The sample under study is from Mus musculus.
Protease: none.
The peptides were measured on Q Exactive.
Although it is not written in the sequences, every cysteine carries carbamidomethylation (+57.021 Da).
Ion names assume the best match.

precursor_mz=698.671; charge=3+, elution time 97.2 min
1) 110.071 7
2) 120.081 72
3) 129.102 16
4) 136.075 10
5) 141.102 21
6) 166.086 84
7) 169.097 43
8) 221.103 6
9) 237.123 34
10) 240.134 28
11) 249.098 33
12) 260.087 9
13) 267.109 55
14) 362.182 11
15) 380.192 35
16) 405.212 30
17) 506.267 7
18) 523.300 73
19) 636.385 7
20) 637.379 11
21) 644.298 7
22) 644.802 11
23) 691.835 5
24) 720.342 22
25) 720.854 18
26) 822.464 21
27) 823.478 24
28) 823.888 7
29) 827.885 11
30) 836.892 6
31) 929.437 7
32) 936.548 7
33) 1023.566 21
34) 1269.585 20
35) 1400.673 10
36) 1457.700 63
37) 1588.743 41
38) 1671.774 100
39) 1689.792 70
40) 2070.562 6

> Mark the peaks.
m/z 166.086: y1 +F
m/z 237.123: y2 +A
m/z 405.212: y4 +PA
m/z 506.267: y5 +T
m/z 267.109: b2 +EH
m/z 380.192: b3 +L
m/z 644.298: b11 2+
m/z 1400.673: b12 +L
m/z 1457.700: b13 +G
m/z 1588.743: b14 +M
m/z 1689.792: b15 +T
m/z 929.437: b17 2+ +PA
m/z 249.098: b2-H2O
m/z 362.182: b3-H2O
m/z 1269.585: b11-H2O
m/z 691.835: b12-H2O 2+
m/z 720.342: b13-H2O 2+
m/z 1671.774: b15-H2O
m/z 836.892: b15-NH3 2+
m/z 141.102: internal-PA-CO
m/z 169.097: internal-PA
m/z 240.134: internal-PAA
m/z 110.071: immonium H
m/z 120.081: immonium F

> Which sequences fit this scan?
EHLSTEDFTRALGMTPAAF
Match confidence: very high
Another precursor seems to contribute: DGSLSLWLPPGPR, 2+, precursor 697.87. Ions: b3 260.087, y5 523.300, y6 636.385, y7 822.464